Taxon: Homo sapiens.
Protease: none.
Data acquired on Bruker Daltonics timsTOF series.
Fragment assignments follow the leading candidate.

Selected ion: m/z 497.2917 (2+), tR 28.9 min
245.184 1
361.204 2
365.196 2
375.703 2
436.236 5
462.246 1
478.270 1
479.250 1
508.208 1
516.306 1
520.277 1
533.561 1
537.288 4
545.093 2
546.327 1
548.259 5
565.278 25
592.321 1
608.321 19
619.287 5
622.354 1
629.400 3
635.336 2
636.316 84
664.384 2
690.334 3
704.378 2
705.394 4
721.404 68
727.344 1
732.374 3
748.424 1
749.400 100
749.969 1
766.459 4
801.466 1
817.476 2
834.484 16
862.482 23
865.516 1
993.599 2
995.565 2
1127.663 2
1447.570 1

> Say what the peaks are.
b7 at 749.400, b6 at 636.316, a7 at 721.404, b5 at 565.278, b8 at 862.482, a6 at 608.321, a8 at 834.484, b6-NH3 at 619.287, b5-NH3 at 548.259, b4 at 436.236, a5 at 537.288, b7-NH3 at 732.374, b3 at 365.196, y2 at 245.184

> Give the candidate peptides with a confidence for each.
  RHAAEALLL, almost certain, 99%

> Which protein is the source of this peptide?
Dual adapter for phosphotyrosine and 3-phosphotyrosine and 3-phosphoinositide (DAPP1, Q9UN19), residues 42 to 50.

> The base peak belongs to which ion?
m/z: 749.400 | Ion: b7 | Description: the first 7 residues (RHAAEAL), charge 1+